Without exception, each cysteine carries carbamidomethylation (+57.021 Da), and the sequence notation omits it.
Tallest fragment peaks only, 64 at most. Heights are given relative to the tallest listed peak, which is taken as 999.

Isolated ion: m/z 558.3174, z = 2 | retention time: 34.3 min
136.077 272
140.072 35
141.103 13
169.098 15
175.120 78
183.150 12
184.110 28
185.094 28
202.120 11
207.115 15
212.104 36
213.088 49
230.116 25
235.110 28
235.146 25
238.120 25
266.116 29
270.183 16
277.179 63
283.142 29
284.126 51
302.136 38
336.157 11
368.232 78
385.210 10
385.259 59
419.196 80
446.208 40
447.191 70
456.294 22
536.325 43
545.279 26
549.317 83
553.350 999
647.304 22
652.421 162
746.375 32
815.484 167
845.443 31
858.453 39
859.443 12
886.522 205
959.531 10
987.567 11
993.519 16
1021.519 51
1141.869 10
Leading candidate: QTAYVPAPLR (almost certain)
Modifications: none
Theoretical neutral mass: 1114.6135 Da
Bonds covered: 8 of 9
Protein match: LIM and calponin homology domains-containing protein 1 (LIMCH1, Q9UPQ0)
Residues: 276-285
Observed mass: 1114.620 Da
What each peak is: 175.120 is y(1); 385.259 is y(3); 456.294 is y(4); 553.350 is y(5); 277.179 is y(5)^2; 652.421 is y(6); 815.484 is y(7); 886.522 is y(8); 987.567 is y(9); 230.116 is b(2); 368.232 is y(3)-17; 536.325 is y(5)-17; 212.104 is b(2)-18; 213.088 is b(2)-17; 283.142 is b(3)-18; 284.126 is b(3)-17; 446.208 is b(4)-18; 447.191 is b(4)-17; 545.279 is b(5)-18; 202.120 is a(2); 549.317 is prec-18^2; 141.103 is int(PA-28); 169.098 is int(PA); 207.115 is int(AY-28); 235.110 is int(AY); 336.157 is int(TAY); 136.077 is immonium Y

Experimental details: The biological material was derived from Homo sapiens. Fragmentation was carried out by HCD.